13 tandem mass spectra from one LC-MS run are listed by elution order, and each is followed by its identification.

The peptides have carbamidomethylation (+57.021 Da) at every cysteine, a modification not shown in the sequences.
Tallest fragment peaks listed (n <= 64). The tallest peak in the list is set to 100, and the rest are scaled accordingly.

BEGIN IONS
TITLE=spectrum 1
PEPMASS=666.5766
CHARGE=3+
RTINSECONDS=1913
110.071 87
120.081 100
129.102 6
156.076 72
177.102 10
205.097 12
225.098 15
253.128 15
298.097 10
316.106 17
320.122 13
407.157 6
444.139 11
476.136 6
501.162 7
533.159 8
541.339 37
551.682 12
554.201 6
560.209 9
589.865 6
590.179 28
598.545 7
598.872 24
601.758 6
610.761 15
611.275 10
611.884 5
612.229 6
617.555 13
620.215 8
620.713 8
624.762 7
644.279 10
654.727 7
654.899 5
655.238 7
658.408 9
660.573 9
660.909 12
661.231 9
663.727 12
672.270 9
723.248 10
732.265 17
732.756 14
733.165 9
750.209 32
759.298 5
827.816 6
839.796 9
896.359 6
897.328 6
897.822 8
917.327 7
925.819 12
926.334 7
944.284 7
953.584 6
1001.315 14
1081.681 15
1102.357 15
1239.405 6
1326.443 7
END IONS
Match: FGDSQHSHTGGHCGGCCH
Match confidence: 99%
Alternatives: none found
Calculated mass: 1996.7111 Da
Species: Mus musculus
Identified fragments:
- imm H, 110.07
- imm F, 120.08
- y1, 156.08
- a2, 177.10
- b2, 205.10
- int(HS), 225.10
- y2-H2O, 298.10
- y2, 316.11
- b3, 320.12
- b4, 407.16
- y7++, 444.14
- y3, 476.14
- y9++, 501.16
- y4, 533.16
- y10++, 551.68
- y5, 590.18
- y16+++, 598.55
- y17+++, 617.56
- y11++, 620.22
- y11++ iso1, 620.71
- b12++, 624.76
- a6, 644.28
- y12-H2O++, 654.73
- b6-NH3, 655.24
- p-H2O+++, 660.57
- p-NH3+++, 660.91
- y12++, 663.73
- b6, 672.27
- y13-H2O++, 723.25
- y13++, 732.27
- y6, 750.21
- b7, 759.30
- y15++, 839.80
- b8, 896.36
- y16++, 897.33
- y16++ iso1, 897.82
- y17-NH3++, 917.33
- y17++, 925.82
- y8, 944.28
- y9, 1001.32
- y10, 1102.36
- y11, 1239.41
- y12, 1326.44

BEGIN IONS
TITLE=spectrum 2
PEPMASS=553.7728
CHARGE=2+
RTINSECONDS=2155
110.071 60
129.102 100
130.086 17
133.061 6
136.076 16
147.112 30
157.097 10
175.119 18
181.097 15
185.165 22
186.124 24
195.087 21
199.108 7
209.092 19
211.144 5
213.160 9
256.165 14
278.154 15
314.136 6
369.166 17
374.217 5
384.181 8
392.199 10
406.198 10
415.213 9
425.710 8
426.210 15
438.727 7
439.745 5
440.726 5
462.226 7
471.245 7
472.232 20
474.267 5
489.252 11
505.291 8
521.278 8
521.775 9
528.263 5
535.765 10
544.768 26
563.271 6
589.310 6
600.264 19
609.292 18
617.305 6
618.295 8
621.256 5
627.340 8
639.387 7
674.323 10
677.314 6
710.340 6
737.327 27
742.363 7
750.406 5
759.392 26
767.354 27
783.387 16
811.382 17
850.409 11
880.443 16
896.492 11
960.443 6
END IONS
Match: EPLGTHGHMK
Match confidence: 99%
Alternatives: none found
Calculated mass: 1105.5339 Da
Species: Mus musculus
Identified fragments:
- imm H, 110.07
- y1-H2O, 129.10
- y1-NH3, 130.09
- y1, 147.11
- a2, 199.11
- b2-H2O, 209.09
- y2, 278.15
- y7++, 384.18
- b8-H2O++, 406.20
- y3, 415.21
- y8++, 440.73
- y4, 472.23
- y9++, 489.25
- p-H2O++, 544.77
- y5, 609.29
- b6-H2O, 617.31
- b7-H2O, 674.32
- y6, 710.34
- y7, 767.35
- b8-H2O, 811.38
- y8, 880.44
- b9, 960.44

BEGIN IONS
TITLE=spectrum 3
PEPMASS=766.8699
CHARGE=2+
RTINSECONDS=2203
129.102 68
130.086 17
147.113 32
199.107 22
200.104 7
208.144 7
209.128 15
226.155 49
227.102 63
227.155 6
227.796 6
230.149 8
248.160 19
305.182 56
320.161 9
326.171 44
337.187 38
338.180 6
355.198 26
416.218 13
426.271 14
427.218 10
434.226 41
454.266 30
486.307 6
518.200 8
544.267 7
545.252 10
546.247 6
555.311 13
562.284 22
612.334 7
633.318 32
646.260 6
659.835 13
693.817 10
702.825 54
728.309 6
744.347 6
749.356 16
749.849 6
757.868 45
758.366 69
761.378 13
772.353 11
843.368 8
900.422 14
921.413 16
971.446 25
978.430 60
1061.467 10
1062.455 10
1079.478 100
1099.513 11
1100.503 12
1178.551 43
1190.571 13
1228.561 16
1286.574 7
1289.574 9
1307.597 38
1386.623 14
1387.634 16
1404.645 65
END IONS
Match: KPEVTGCQAQEGTK
Match confidence: 99%
Alternatives: none found
Calculated mass: 1531.7301 Da
Species: Mus musculus
Identified fragments:
- y1-H2O, 129.10
- y1-NH3, 130.09
- y1, 147.11
- int(PE-CO), 199.11
- int(QA), 200.10
- b2-H2O, 208.14
- b2-NH3, 209.13
- b2, 226.16
- int(PE), 227.10
- y2-H2O, 230.15
- y2, 248.16
- y3, 305.18
- int(PEV), 326.17
- b3-H2O, 337.19
- b3, 355.20
- y4-H2O, 416.22
- a4, 426.27
- int(PEVT), 427.22
- y4, 434.23
- b4, 454.27
- y5-H2O, 544.27
- y5-NH3, 545.25
- b5, 555.31
- y5, 562.28
- b6, 612.33
- y6, 633.32
- b13++, 693.82
- y13++, 702.83
- y7-NH3, 744.35
- p-H2O++, 757.87
- p-NH3++, 758.37
- y7, 761.38
- b8, 900.42
- y8, 921.41
- y9, 978.43
- y10-H2O, 1061.47
- y10-NH3, 1062.46
- y10, 1079.48
- b10, 1099.51
- y11, 1178.55
- b11, 1228.56
- y12-H2O, 1289.57
- y12, 1307.60
- b13, 1386.62
- b13 iso1, 1387.63
- y13, 1404.65

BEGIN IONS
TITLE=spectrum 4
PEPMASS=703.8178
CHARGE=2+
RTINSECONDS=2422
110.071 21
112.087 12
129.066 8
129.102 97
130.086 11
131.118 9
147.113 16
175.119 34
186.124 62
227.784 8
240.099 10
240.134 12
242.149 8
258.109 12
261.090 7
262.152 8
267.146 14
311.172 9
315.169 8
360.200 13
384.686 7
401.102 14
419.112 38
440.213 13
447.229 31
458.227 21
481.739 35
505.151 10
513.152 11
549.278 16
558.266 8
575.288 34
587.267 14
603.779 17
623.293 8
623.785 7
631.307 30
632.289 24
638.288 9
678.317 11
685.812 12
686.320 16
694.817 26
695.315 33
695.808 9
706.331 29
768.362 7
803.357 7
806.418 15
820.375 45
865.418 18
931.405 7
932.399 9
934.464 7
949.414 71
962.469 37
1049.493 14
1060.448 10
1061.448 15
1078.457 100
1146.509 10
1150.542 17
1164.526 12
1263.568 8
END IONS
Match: [Acetyl]-TGKEENMQSANR
Match confidence: 99%
Alternatives: none found
Calculated mass: 1405.6256 Da
Species: Mus musculus
Identified fragments:
- imm R-NH3, 112.09
- y1, 175.12
- int(GK), 186.12
- b3-H2O, 311.17
- y3, 360.20
- b4-H2O, 440.21
- y4, 447.23
- b4, 458.23
- y5-NH3, 558.27
- y5, 575.29
- b5, 587.27
- y10++, 603.78
- y11++, 632.29
- p-H2O++, 694.82
- p-H2O++ iso1, 695.32
- y6, 706.33
- y7, 820.38
- y8-H2O, 931.41
- y8, 949.41
- y9-H2O, 1060.45
- y9, 1078.46
- y11, 1263.57
Probably mixed in: EQTSPPHPEETR (2+), giving b2 258.11, y5 631.31, y6 768.36, y7 865.42, y8 962.47, y9 1049.49, y10 1150.54

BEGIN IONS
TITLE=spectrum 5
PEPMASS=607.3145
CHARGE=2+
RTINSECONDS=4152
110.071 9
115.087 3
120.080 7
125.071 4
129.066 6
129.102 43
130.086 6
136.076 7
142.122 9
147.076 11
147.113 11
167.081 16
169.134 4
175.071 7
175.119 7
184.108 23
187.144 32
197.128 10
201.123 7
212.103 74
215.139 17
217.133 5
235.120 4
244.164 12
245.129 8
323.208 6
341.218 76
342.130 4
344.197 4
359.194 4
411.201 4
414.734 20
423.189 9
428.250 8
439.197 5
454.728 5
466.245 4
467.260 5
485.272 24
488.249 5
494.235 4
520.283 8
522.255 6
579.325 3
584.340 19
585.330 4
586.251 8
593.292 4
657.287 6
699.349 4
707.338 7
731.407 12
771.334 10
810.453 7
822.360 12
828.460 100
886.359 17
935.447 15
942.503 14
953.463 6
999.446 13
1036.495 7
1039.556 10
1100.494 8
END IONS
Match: SSPNPFVGSPPK
Match confidence: 99%
Alternatives: none found
Calculated mass: 1212.6139 Da
Species: Mus musculus
Identified fragments:
- imm F, 120.08
- y1-H2O, 129.10
- y1-NH3, 130.09
- a2, 147.08
- y1, 147.11
- b2, 175.07
- int(PN-CO), 184.11
- int(PN), 212.10
- int(PF-CO), 217.13
- y2, 244.16
- int(PF), 245.13
- y3-H2O, 323.21
- y3, 341.22
- int(PFV), 344.20
- y8++, 414.73
- y4, 428.25
- y5-H2O, 467.26
- y5, 485.27
- int(PFVGS), 488.25
- y10++, 520.28
- y6, 584.34
- y7, 731.41
- y8-H2O, 810.45
- y8, 828.46
- y9, 942.50
- y10, 1039.56

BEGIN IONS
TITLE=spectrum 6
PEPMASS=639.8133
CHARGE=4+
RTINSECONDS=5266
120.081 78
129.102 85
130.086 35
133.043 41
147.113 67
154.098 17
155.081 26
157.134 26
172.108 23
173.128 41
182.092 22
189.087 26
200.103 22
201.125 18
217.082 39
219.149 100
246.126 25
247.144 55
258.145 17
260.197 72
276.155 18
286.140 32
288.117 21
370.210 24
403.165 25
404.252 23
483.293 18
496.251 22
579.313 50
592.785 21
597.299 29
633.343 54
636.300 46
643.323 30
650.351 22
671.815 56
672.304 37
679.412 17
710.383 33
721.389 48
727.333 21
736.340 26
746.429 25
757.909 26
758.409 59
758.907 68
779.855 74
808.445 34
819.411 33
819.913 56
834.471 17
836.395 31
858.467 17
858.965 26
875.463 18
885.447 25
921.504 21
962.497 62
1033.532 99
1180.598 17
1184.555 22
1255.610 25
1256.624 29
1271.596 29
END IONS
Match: LAQGICLELSEASSCEEFKKEK
Match confidence: 99%
Alternatives: none found
Calculated mass: 2555.2247 Da
Species: Mus musculus
Identified fragments:
- imm F, 120.08
- y1-H2O, 129.10
- y1-NH3, 130.09
- imm C(cam), 133.04
- y1, 147.11
- a2, 157.13
- y2-H2O, 258.15
- y2, 276.16
- int(SEA), 288.12
- b4, 370.21
- int(CLE), 403.17
- y3, 404.25
- b5, 483.29
- y9++, 592.79
- y10++, 636.30
- b6, 643.32
- y11++, 671.82
- y5, 679.41
- y12-H2O++, 727.33
- y12++, 736.34
- y13++, 779.86
- y6, 808.45
- y14++, 836.40
- b8, 885.45
- y9, 1184.56
- y10, 1271.60
Probably mixed in: VFASEMNAGIIK (2+), giving b2 247.14, y2 260.20, y8 875.46, y9 962.50, y10 1033.53, y11 1180.60

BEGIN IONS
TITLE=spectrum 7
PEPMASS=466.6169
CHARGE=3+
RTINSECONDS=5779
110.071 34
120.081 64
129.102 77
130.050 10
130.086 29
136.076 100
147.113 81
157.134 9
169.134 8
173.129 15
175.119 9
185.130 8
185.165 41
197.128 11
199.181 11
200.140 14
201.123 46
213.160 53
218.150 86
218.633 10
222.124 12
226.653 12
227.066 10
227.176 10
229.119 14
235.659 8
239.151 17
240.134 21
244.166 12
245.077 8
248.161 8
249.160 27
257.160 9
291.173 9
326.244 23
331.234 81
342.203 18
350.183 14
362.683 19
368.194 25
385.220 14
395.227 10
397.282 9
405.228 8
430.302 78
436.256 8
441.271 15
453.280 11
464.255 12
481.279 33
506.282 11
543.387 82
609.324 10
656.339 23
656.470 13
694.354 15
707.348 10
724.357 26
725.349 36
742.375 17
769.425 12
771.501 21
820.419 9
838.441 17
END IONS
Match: QKQLEDILVLAK
Match confidence: 99%
Alternatives: none found
Calculated mass: 1396.8290 Da
Species: Mus musculus
Identified fragments:
- b2-H2O++, 120.08
- y1-H2O, 129.10
- y1-NH3, 130.09
- y1, 147.11
- int(LA-CO), 157.13
- int(LA), 185.13
- int(LV-CO), 185.17
- int(IL-CO), 199.18
- y2-H2O, 200.14
- y2-NH3, 201.12
- int(LV), 213.16
- y2, 218.15
- int(ED-H2O), 227.07
- int(IL), 227.18
- int(DI), 229.12
- b2-H2O, 239.15
- b2-NH3, 240.13
- int(ED), 245.08
- b2, 257.16
- int(ILV), 326.24
- y3, 331.23
- int(DIL), 342.20
- b6-H2O++, 362.68
- b3-NH3, 368.19
- b3, 385.22
- int(LVLA), 397.28
- y4, 430.30
- int(DILV), 441.27
- b4-NH3, 481.28
- y5, 543.39
- y6, 656.47
- b6-H2O, 724.36
- b6-NH3, 725.35
- b6, 742.38
- y7, 771.50

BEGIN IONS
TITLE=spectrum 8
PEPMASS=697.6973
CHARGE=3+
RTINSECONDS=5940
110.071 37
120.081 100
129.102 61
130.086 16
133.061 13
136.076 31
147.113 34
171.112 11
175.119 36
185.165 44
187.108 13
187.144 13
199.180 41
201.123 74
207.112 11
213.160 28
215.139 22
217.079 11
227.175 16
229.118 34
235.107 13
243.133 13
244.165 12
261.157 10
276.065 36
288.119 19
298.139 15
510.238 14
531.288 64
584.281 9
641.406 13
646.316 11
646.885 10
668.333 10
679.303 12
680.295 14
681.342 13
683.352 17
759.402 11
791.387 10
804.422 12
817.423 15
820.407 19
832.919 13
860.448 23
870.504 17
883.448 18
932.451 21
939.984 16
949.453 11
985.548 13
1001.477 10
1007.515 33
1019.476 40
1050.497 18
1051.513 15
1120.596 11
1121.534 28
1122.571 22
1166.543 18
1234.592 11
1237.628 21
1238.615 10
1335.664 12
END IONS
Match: ILSEALETLATEHHELER
Match confidence: 90%
Alternatives: none found
Calculated mass: 2090.0644 Da
Species: Mus musculus
Identified fragments:
- imm H, 110.07
- y1, 175.12
- a2, 199.18
- b2, 227.18
- y11++, 668.33
- y5, 683.35
- y6, 820.41
- y7, 949.45
- y8, 1050.50
- y9, 1121.53
- y11, 1335.66
Probably mixed in: DCIFTIDPSTAR (2+), giving b2 276.07, y5 531.29, y6 646.32, y7 759.40, y8 860.45, y9 1007.52, y10 1120.60

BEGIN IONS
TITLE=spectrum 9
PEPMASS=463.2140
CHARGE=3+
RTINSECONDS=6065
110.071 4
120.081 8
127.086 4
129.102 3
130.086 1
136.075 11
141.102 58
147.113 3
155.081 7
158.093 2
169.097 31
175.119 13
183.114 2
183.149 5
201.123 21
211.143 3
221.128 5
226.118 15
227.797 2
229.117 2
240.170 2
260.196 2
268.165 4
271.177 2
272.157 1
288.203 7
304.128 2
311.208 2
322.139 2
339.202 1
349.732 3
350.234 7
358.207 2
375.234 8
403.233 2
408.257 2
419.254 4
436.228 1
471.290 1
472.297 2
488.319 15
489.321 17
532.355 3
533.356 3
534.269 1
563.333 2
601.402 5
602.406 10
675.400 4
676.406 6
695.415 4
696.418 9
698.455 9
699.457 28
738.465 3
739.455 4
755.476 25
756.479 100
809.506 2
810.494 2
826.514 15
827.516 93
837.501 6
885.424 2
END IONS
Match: AYMHGFFMDIR
Match confidence: 90%
Alternatives: none found
Calculated mass: 1386.6213 Da
Species: Mus musculus
Identified fragments:
- imm H, 110.07
- imm F, 120.08
- imm Y, 136.08
- y1-NH3, 158.09
- y1, 175.12
- y2-NH3, 271.18
- y2, 288.20
- y3, 403.23
- y4, 534.27
- y7, 885.42

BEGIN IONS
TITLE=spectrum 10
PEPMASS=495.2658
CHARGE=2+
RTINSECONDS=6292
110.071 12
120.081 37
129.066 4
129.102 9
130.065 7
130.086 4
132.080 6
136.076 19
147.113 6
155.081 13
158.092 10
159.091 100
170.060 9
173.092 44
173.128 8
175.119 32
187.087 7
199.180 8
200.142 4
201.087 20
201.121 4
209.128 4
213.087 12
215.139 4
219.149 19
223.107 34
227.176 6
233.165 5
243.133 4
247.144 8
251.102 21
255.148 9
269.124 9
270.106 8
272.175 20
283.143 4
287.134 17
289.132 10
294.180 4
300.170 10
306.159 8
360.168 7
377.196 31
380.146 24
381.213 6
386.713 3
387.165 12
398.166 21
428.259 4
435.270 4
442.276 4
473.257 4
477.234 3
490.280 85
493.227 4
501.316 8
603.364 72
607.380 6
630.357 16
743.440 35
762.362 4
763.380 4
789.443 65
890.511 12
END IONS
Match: AEWLLAMR
Match confidence: 99%
Alternatives: none found
Calculated mass: 988.5164 Da
Species: Mus musculus
Identified fragments:
- y1-NH3, 158.09
- imm W, 159.09
- a2, 173.09
- y1, 175.12
- int(LL-CO), 199.18
- b2, 201.09
- int(LL), 227.18
- int(WL-CO), 272.18
- y2-NH3, 289.13
- int(WL), 300.17
- y2, 306.16
- y3-NH3, 360.17
- y3, 377.20
- y6-NH3++, 386.71
- b3, 387.17
- y4-NH3, 473.26
- y4, 490.28
- y5, 603.36
- y6, 789.44

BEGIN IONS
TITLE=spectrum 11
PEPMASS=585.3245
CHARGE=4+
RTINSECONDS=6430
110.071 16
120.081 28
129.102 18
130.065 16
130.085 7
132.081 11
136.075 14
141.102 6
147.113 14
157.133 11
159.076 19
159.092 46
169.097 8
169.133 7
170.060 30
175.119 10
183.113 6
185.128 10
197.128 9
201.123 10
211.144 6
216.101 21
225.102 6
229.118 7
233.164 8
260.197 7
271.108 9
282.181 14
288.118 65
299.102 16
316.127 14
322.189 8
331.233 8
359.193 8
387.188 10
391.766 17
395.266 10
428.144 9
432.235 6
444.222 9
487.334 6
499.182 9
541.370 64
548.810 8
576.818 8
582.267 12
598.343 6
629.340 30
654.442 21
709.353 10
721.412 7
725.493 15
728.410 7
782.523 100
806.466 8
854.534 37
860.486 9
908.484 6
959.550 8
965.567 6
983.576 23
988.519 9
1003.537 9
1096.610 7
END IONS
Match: IALGNEEGLFVVHVTKDEIVR
Match confidence: 90%
Alternatives: none found
Calculated mass: 2337.2692 Da
Species: Mus musculus
Identified fragments:
- imm H, 110.07
- imm F, 120.08
- a2, 157.13
- y1, 175.12
- b2, 185.13
- y9++, 548.81
- y10++, 598.34
- b7-H2O, 709.35
- y12++, 721.41
- y14++, 806.47
- y7, 860.49
- y8, 959.55
- y9, 1096.61

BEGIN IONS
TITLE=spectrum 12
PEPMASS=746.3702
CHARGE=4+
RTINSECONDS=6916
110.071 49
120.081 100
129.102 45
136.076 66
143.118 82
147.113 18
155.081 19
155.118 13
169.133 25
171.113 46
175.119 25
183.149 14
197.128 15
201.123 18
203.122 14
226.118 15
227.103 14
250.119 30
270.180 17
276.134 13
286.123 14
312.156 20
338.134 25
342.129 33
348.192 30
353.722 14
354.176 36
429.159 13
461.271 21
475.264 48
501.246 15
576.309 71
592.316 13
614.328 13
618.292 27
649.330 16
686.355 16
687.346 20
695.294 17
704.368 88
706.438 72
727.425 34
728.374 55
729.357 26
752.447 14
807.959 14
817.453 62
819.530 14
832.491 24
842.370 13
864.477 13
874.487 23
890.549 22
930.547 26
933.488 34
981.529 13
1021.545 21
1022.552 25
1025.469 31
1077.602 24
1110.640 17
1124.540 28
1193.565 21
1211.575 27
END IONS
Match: GLTMLDHEQVSPEDPGAQFLIQTGSVGR
Match confidence: 90%
Alternatives: none found
Calculated mass: 2981.4553 Da
Species: Mus musculus
Identified fragments:
- imm H, 110.07
- imm F, 120.08
- a2, 143.12
- int(PG), 155.08
- b2, 171.11
- y1, 175.12
- int(PGA), 226.12
- int(PE), 227.10
- int(QF), 276.13
- int(PED), 342.13
- int(PGAQ), 354.18
- int(SPED), 429.16
- y5, 475.26
- int(PGAQF), 501.25
- y6, 576.31
- int(PGAQFL), 614.33
- y7-H2O, 686.36
- y7-NH3, 687.35
- y7, 704.37
- y8, 817.45
- b9, 1025.47
- y10, 1077.60
- b10, 1124.54
- b11-H2O, 1193.57
- b11, 1211.58

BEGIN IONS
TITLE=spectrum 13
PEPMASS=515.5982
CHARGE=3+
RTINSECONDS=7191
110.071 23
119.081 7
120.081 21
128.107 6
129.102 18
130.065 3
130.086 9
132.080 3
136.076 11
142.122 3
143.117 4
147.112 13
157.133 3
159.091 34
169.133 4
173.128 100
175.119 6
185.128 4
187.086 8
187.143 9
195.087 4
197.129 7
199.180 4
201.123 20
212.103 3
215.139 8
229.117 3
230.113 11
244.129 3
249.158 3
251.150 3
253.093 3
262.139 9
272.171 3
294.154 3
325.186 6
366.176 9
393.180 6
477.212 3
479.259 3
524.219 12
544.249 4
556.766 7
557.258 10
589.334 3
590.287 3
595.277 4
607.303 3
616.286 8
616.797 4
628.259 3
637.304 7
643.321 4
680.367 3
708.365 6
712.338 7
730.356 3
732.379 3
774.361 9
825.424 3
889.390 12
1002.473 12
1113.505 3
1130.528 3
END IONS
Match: SILTQIDHIMMDK
Match confidence: 99%
Alternatives: none found
Calculated mass: 1543.7738 Da
Species: Mus musculus
Identified fragments:
- imm H, 110.07
- y1-H2O, 129.10
- y1-NH3, 130.09
- y1, 147.11
- a2, 173.13
- int(LT-CO), 187.14
- int(LT-H2O), 197.13
- b2, 201.12
- int(TQ-H2O), 212.10
- int(LT), 215.14
- int(ID), 229.12
- int(TQ), 230.11
- y2-H2O, 244.13
- int(HI), 251.15
- int(DH), 253.09
- y2, 262.14
- int(IDH), 366.18
- y3, 393.18
- int(IDHI), 479.26
- y4, 524.22
- y9-H2O++, 556.77
- y9-NH3++, 557.26
- y10++, 616.29
- y5, 637.30
- y6, 774.36
- y7, 889.39
- y8, 1002.47
- y9-NH3, 1113.51
- y9, 1130.53

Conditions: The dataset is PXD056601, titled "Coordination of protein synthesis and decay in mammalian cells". The sample derives from Mus musculus. The digestion used trypsin. MS/MS on Orbitrap Exploris 480, fragmentation by HCD.